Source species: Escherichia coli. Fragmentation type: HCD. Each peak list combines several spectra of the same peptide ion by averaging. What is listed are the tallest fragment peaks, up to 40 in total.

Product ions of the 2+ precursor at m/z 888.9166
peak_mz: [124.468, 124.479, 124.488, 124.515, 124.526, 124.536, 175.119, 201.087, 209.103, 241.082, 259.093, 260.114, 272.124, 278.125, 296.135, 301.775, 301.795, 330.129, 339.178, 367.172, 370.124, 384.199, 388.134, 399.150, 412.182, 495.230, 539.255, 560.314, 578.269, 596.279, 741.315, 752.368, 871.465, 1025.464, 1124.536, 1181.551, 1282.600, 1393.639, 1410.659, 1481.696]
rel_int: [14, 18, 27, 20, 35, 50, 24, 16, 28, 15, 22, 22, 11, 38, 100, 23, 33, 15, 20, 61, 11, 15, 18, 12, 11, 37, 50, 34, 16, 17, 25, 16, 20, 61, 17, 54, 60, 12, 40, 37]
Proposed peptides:
- ASHAQTGVGNISDSNYR [99%]
Mods: none
Formula: C72H113N25O28
Calculated monoisotopic mass: 1775.8187 Da
Share of listed intensity explained: 62%
Bond coverage: 9 of 16
From protein: Inner membrane ABC transporter permease protein YejB (yejB, P0AFU0)
Position in protein: 60-76
Organism: Escherichia coli
Marked peaks:
y1: 175.119
y4: 539.255
y6: 741.315
y9: 1025.464
y10: 1124.536
y11: 1181.551
y12: 1282.600
y13: 1410.659
y14: 1481.696
b3: 296.135
b4: 367.172
b5: 495.230
b6: 596.279
b8: 752.368
y13-NH3: 1393.639
b3-H2O: 278.125
b6-H2O: 578.269
a4: 339.178
int(HA): 209.103